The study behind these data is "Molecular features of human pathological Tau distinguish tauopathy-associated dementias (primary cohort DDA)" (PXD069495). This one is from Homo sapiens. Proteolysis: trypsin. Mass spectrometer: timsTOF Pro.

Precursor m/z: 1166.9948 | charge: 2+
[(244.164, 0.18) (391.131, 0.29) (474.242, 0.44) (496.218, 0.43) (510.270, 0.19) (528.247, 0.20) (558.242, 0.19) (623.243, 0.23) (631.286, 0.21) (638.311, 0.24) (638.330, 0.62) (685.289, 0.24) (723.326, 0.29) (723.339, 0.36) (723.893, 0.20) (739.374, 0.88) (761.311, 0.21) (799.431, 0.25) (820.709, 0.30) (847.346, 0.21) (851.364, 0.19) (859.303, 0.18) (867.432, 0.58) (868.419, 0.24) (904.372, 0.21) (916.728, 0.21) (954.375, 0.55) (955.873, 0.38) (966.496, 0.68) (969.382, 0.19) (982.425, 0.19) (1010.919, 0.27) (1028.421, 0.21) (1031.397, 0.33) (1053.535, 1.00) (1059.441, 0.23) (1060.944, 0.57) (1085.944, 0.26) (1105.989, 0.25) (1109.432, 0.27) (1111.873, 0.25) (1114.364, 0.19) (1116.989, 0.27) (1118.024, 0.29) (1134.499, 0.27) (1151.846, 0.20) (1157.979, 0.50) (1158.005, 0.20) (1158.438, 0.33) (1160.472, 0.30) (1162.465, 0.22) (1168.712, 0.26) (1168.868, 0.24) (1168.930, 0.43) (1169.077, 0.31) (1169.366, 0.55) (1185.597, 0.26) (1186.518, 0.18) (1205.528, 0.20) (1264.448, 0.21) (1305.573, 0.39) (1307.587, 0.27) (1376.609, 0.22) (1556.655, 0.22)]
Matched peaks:
244.16  y2
496.22  internal-TQHE
510.27  y4
638.33  y5
739.37  y6
847.35  b8-H2O
867.43  y7
966.50  y8
1028.42  b9
1053.54  y9
1157.98  prec-H2O++
1186.52  y10-H2O
1305.57  y11
What it could be:
  VDVYDEGSYTC[+47.9847]SVQTQHEPK, 40%
Neutral mass: 2331.975 Da